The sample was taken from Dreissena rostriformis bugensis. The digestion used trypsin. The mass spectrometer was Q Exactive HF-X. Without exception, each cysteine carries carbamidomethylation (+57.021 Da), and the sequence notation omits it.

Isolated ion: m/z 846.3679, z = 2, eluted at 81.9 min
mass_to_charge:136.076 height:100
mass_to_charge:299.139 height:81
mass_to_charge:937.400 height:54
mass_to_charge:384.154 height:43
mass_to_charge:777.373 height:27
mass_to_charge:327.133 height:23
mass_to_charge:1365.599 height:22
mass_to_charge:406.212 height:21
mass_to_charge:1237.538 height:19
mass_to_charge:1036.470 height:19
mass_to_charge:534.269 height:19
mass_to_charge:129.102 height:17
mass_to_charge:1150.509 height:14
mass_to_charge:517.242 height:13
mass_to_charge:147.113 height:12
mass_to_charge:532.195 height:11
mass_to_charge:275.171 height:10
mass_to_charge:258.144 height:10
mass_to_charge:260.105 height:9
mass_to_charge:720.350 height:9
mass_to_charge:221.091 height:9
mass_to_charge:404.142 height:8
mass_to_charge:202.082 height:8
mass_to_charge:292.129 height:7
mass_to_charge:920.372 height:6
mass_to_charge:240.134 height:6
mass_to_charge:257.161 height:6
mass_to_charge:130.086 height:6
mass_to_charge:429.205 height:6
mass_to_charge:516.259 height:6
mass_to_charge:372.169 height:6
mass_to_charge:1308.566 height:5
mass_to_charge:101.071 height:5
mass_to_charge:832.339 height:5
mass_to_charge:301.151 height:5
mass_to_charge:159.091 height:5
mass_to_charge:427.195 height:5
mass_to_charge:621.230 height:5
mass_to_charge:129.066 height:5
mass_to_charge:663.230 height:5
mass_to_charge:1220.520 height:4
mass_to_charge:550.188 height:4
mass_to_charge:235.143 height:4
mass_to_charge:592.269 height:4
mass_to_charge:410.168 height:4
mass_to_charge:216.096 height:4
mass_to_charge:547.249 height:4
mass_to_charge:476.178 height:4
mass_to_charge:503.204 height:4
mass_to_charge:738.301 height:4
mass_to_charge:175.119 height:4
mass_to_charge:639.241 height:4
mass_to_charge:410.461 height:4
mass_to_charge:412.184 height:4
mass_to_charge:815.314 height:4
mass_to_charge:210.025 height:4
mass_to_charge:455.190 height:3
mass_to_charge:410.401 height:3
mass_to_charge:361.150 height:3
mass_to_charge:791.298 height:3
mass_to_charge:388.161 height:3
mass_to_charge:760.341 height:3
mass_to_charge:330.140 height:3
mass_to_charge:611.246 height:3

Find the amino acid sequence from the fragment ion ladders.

The neutral mass is 1690.721 Da for the 2+ precursor at m/z 846.3679.

y-ion series, C-terminus onward, starting at 19.018 (water plus a proton):
y1 147.113: +128.095 = K
y2 275.171: +128.058 = Q
y3 406.212: +131.041 = M
y4 534.269: +128.057 = Q
y5 720.350: +186.081 = W
y6 777.373: +57.023 = G
y7 937.400: +160.027 = C(+57.02)
y8 1036.470: +99.070 = V
y9 1150.509: +114.039 = N
y10 1237.538: +87.029 = S
y11 1308.566: +71.028 = A
y12 1365.599: +57.033 = G
Step from the final y ion to the whole peptide (MH+): 326.13 = a gap consistent with Y + Y

b series from the N-terminal end, starting value H+ (1.007):
b2 327.133: +326.126 = a gap consistent with Y + Y
b3 384.154: +57.021 = G
b4 455.190: +71.036 = A

That gives <326.126>GASNVCGWQMQK; these steps do not settle the rest.

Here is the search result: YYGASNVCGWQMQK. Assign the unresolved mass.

YY accounts for the 326.126 gap (calc. 326.127).
Peptide mass: 1690.723 Da (calculated).

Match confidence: 99%
Ions assigned: Y immonium at 136.08, a2+ at 299.14, y7+ at 937.40, b3+ at 384.15, y6+ at 777.37, b2+ at 327.13, y12+ at 1365.60, y3+ at 406.21, y10+ at 1237.54, y8+ at 1036.47, y4+ at 534.27, y1-H2O+ at 129.10, y9+ at 1150.51, y4-NH3+ at 517.24, y1+ at 147.11, internal CGWQ at 532.20, y2+ at 275.17, y2-NH3+ at 258.14, internal VC at 260.11, y5+ at 720.35, internal YG at 221.09, internal SN at 202.08, internal YGA at 292.13, y7-NH3+ at 920.37, y2-H2O+ at 257.16, y1-NH3+ at 130.09, y4-H2O+ at 516.26, internal GWQ at 372.17, y11+ at 1308.57, Q immonium at 101.07, internal SNV at 301.15, W immonium at 159.09, a4+ at 427.20, internal GA at 129.07, y10-NH3+ at 1220.52, internal GAS at 216.10, internal VCGW at 503.20, b7-NH3+ at 738.30, b6-NH3+ at 639.24, b4+ at 455.19, internal QMQ at 388.16, y6-NH3+ at 760.34, internal GASN at 330.14